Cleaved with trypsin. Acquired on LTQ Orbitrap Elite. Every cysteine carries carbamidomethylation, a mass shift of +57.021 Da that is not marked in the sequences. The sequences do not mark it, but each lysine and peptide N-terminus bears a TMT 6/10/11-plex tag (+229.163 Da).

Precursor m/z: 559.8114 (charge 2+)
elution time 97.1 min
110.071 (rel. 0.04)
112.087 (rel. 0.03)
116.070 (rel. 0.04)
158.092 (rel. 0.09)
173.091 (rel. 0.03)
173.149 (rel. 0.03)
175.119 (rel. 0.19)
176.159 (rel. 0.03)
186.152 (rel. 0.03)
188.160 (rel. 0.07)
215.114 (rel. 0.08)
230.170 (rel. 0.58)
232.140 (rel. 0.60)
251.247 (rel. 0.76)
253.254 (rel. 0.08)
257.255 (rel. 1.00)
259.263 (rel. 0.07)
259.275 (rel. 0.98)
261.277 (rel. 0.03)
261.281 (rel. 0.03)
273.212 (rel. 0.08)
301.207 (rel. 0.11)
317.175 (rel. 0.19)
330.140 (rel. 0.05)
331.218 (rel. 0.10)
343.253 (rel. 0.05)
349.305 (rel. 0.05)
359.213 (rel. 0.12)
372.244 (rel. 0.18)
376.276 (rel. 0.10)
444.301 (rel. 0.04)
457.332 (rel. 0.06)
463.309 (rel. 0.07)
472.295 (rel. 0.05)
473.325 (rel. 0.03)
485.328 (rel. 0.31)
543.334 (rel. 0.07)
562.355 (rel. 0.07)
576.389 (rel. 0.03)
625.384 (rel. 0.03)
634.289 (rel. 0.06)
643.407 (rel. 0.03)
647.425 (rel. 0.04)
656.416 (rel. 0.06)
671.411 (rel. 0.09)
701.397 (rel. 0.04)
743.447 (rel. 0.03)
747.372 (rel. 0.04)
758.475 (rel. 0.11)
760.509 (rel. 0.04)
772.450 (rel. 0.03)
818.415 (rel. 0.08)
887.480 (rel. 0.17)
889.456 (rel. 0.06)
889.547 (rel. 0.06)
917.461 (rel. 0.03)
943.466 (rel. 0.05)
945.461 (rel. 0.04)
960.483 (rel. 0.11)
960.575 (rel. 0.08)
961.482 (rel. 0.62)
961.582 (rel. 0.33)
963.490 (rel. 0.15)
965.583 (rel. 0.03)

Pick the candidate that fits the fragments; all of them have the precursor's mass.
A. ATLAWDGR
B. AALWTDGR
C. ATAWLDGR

B, peptide AALWTDGR.

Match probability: 99%
Ions assigned:
mz,ion
112.087,imm(R-NH3)
158.092,y1-NH3
175.119,y1
215.114,y2-NH3
230.170,whole tag
232.140,y2
273.212,a1
301.207,b1
330.140,y3-NH3
372.244,b2
457.332,a3
485.328,b3
634.289,y5
671.411,b4
747.372,y6
772.450,b5
818.415,y7
887.480,b6